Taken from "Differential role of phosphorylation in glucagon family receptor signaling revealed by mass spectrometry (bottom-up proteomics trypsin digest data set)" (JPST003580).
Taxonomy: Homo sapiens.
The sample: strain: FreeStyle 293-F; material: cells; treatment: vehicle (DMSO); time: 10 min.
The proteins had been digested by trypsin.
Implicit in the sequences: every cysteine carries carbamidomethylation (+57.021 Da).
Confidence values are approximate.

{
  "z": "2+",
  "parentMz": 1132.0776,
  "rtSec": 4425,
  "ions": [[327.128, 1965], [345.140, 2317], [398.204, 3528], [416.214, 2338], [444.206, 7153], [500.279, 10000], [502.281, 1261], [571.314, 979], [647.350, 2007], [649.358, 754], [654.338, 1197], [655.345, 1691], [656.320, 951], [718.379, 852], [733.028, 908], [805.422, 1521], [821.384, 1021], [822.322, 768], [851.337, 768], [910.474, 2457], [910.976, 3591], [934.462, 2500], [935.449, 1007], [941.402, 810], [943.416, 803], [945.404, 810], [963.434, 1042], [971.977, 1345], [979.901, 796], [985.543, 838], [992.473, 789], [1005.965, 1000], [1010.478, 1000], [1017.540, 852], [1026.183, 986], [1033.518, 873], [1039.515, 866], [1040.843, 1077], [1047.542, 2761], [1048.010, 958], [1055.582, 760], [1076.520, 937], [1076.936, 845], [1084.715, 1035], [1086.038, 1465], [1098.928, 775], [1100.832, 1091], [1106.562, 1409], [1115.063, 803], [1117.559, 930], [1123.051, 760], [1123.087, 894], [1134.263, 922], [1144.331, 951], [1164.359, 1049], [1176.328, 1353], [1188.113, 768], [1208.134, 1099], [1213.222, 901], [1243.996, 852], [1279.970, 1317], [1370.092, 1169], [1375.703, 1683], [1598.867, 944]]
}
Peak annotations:
| m/z | ion |
|---|---|
| 500.279 | y4 |
| 647.350 | y5 +F |
| 718.379 | y6 +A |
| 805.422 | y7 +S |
| 934.462 | y8 +E |
| 1047.542 | y9 +L |
| 1375.703 | y12 +SQL |
| 910.474 | y16++ |
| 345.140 | b3 +ETN |
| 444.206 | b4 +V |
| 654.338 | b6 +PI |
| 327.128 | b3-H2O |
| 416.214 | a4 |
| 1123.087 | precursor-H2O++ |
| 910.976 | y16++ iso1 |
Top candidate: ETNVPISFSQLLESAFPEVR
Assignment confidence: 0.99
PTMs: none
Error: -5.5 ppm
Explained intensity: 46%
Bonds covered: 10 of 19
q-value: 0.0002
Protein match: tRNA (32-2'-O)-methyltransferase regulator THADA (THADA, Q6YHU6)
Location: 1538-1557
Residues the ladder does not order: E1-N3, P5-I6, S7-F8, S9-L11, P17-R20